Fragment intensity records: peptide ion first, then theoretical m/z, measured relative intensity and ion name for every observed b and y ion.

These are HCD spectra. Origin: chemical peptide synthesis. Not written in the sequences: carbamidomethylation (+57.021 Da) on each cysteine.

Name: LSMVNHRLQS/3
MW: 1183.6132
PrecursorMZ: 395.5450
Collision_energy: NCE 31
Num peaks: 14
106.050 150 y1
201.123 150 b2
234.108 50 y2
320.680 130 y5 2+
377.701 380 y6 2+
419.721 100 b7 2+
427.236 390 y7 2+
492.756 480 y8 2+
503.294 280 y4
536.272 999 y9 2+
640.353 509 y5
754.395 989 y6
838.435 50 b7
853.464 589 y7

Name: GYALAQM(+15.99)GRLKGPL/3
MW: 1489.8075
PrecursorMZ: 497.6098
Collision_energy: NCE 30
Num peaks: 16
132.102 756 y1
221.092 594 b2
229.155 446 y2
286.176 364 y3
292.129 526 b3
405.213 54 b4
414.271 40 y4
444.260 162 y8 2+
508.289 338 y9 2+
543.808 985 y10 2+
600.350 999 y11 2+
631.837 40 b12 2+
635.869 891 y12 2+
680.364 122 b13 2+
740.478 149 y7
887.513 149 y8

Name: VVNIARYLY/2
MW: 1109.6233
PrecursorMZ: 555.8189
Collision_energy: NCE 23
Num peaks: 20
182.081 370 y1
199.144 589 b2
295.165 70 y2
313.187 340 b3
327.208 50 b6 2+
408.740 150 b7 2+
426.271 120 b4
456.751 120 y7 2+
458.229 20 y3
465.282 140 b8 2+
497.308 20 b5
506.285 50 y8 2+
614.330 90 y4
653.409 70 b6
685.367 529 y5
798.451 180 y6
816.473 210 b7
912.494 999 y7
929.557 300 b8
1011.562 60 y8